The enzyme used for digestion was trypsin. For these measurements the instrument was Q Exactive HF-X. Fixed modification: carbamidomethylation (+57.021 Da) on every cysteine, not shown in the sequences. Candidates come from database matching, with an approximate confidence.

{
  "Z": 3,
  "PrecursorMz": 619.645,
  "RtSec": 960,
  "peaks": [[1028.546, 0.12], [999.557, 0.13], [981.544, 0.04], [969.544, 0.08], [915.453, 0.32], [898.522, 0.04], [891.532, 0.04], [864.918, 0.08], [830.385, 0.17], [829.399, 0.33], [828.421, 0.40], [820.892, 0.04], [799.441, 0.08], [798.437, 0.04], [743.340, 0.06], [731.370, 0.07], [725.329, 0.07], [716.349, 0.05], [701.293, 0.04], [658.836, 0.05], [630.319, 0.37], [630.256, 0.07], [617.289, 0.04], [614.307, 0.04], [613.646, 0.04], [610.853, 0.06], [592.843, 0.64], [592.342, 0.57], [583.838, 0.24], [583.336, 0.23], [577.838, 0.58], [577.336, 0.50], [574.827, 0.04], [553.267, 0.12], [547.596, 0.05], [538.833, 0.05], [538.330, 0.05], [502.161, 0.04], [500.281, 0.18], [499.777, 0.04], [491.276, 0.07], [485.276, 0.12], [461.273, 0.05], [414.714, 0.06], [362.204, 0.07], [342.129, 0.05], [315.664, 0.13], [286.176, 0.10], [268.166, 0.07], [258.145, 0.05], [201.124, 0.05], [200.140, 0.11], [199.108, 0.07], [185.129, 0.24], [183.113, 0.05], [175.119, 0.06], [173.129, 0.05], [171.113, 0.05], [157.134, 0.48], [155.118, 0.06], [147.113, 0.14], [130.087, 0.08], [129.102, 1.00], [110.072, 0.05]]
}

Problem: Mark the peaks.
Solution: y7 = 828.42, y5 = 630.32, y8 = 915.45, y5++ = 315.66, y9 = 1028.55, y14+++ = 553.27, b2 = 200.14, y15++ = 864.92, internal PEDCK = 630.26, y6 = 731.37, y7++ = 414.71, y1 = 175.12, internal PEDCKL = 743.34, b2-NH3 = 183.11, y11++ = 658.84, internal PED = 342.13, y12++ = 716.35, b6 = 701.29, precursor-H2O+++ = 613.65, b11++ = 614.31, internal PEDC = 502.16

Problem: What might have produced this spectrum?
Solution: {"KAPEDCKLSPTPEQTR": "99%"}